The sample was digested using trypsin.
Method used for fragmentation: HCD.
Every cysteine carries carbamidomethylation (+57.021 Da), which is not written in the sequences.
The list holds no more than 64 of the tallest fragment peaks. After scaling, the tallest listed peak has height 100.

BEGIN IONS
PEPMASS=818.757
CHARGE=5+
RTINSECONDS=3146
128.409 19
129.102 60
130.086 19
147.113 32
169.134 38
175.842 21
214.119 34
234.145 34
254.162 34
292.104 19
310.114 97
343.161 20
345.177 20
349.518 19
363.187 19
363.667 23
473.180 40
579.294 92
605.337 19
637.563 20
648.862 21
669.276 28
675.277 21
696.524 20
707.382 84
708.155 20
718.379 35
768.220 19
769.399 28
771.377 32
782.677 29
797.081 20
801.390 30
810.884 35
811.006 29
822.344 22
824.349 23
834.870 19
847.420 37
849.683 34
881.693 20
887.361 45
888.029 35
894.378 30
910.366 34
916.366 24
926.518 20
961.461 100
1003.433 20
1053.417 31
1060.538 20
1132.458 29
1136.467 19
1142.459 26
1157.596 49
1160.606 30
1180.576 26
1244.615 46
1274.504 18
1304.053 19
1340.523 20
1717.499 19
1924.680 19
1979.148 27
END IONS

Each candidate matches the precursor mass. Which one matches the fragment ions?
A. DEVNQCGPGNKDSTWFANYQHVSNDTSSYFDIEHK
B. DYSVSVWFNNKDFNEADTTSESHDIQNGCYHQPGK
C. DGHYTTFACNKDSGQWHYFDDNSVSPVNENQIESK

Choose C, DGHYTTFACNKDSGQWHYFDDNSVSPVNENQIESK. b and y ions with a match: 1 for A, 1 for B and 20 for C.

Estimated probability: 99%
Peak assignments:
y1-H2O 129.102
y1-NH3 130.086
y1 147.113
VN internal 214.119
y2 234.145
b3-H2O 292.104
b3 310.114
VNE internal 343.161
y3-H2O 345.177
y3 363.187
b4 473.180
y10^2+ 579.294
b17^3+ 669.276
b6 675.277
y6 718.379
b20^3+ 811.006
b7 822.344
y7 847.420
b22^3+ 887.361
b23^3+ 916.366
y8 961.461
b17^2+ 1003.433
b9 1053.417
y9 1060.538
y10 1157.596
y11 1244.615